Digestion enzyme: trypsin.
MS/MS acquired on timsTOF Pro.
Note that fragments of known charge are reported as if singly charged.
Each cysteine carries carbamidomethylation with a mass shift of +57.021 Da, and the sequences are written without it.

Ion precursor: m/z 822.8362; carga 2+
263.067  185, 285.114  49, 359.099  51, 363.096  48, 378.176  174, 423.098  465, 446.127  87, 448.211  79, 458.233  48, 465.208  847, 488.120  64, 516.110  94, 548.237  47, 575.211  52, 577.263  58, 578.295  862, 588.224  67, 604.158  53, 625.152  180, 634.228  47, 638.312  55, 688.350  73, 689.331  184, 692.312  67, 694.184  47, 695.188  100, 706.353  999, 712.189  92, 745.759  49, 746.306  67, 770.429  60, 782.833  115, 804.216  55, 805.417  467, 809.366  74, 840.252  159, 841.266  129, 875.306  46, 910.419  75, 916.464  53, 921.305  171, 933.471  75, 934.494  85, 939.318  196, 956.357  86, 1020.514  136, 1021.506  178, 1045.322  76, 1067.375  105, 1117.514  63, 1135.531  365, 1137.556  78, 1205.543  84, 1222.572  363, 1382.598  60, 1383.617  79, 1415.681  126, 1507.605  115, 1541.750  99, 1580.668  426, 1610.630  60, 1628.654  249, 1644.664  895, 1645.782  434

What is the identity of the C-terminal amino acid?
K = lysine.

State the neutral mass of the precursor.
In daltons, 1643.658, from (m/z − 1.00728) × 2.

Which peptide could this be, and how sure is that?
M(+15.99)DCSDSQVQLSCAK
Confidence in the match: high, 99%
Other candidates: none close

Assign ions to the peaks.
263.067 b2, 359.099 b3-CH4SO, 363.096 DCS internal, 378.176 y3, 423.098 b3, 458.233 y8-H2O(2+), 465.208 y4, 578.295 y5, 625.152 b5, 688.350 y6-H2O, 689.331 y6-NH3, 694.184 b6-H2O, 706.353 y6, 712.189 b6, 805.417 y7, 840.252 b7, 916.464 y8-NH3, 921.305 b8-H2O, 933.471 y8, 939.318 b8, 1020.514 y9, 1067.375 b9, 1117.514 y10-H2O, 1135.531 y10, 1205.543 y11-NH3, 1222.572 y11, 1382.598 y12, 1644.664 p

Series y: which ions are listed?
y3, y4, y5, y6, y7, y8, y9, y10, y11 and y12.